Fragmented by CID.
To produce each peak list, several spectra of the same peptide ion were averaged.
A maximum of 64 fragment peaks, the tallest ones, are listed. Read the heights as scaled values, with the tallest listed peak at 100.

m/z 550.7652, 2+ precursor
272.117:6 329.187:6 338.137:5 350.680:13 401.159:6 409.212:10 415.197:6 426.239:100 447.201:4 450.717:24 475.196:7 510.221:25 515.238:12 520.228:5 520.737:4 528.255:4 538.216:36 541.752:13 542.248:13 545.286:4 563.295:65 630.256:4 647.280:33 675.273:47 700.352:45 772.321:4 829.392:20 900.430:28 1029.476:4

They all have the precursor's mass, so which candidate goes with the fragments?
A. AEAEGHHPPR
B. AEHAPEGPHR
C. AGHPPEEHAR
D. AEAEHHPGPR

The answer is D. Per candidate, the matched b and y ions number 10 for A, 5 for B, 2 for C and 16 for D.

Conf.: 0.99
Peak identities: 329.187 -> y3, 426.239 -> y4, 563.295 -> y5, 700.352 -> y6, 350.680 -> y6++, 829.392 -> y7, 415.197 -> y7++, 900.430 -> y8, 450.717 -> y8++, 1029.476 -> y9, 515.238 -> y9++, 272.117 -> b3, 401.159 -> b4, 538.216 -> b5, 675.273 -> b6, 338.137 -> b6++, 772.321 -> b7, 409.212 -> y4-NH3, 510.221 -> a5, 647.280 -> a6, 541.752 -> prec-H2O++, 542.248 -> prec-NH3++, 475.196 -> AEHH internal